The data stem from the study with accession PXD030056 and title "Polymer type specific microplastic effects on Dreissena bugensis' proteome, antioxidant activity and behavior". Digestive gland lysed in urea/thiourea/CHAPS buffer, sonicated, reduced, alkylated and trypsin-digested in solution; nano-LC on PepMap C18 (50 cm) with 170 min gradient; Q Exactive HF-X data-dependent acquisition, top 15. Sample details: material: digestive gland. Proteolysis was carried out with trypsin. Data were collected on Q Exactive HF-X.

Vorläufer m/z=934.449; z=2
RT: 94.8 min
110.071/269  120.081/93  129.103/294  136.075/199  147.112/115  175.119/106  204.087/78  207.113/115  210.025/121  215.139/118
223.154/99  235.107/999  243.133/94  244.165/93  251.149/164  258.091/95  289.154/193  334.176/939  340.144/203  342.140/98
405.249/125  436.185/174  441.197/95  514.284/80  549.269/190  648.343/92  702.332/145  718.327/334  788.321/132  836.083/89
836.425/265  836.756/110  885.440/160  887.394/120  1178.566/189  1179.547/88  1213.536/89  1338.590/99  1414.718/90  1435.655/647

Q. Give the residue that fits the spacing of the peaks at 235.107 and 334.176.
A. Spacing 99.069 -> valine (V), residue mass 99.068.

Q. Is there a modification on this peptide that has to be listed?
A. Yes. Mods: carbamidomethylation on C6 and carbamidomethylation on C14.

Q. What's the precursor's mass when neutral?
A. 1866.883 Da. Working: subtract the proton mass 1.00728 from the m/z, then multiply by 2.

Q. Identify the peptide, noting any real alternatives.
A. YAVVPC(cam)TDSNLVIC(cam)EK
Est. probability: 99%

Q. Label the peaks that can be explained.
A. 129.103 -> y1-H2O, 136.075 -> imm Y, 147.112 -> y1, 207.113 -> a2, 235.107 -> b2, 258.091 -> int. PC(cam), 334.176 -> b3, 436.185 -> y3, 549.269 -> y4, 648.343 -> y5, 718.327 -> y12++, 1178.566 -> y10, 1338.590 -> y11, 1414.718 -> b13-H2O, 1435.655 -> y12

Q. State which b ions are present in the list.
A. b2 and b3.

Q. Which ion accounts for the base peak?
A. At m/z 235.107 the ion is b2, which denotes the first 2 residues (YA), charge 1+.

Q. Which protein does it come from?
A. C-type lectin domain-containing protein (DPMN_053771, A0A9D4HQZ8, Dreissena polymorpha), residues 134 to 149.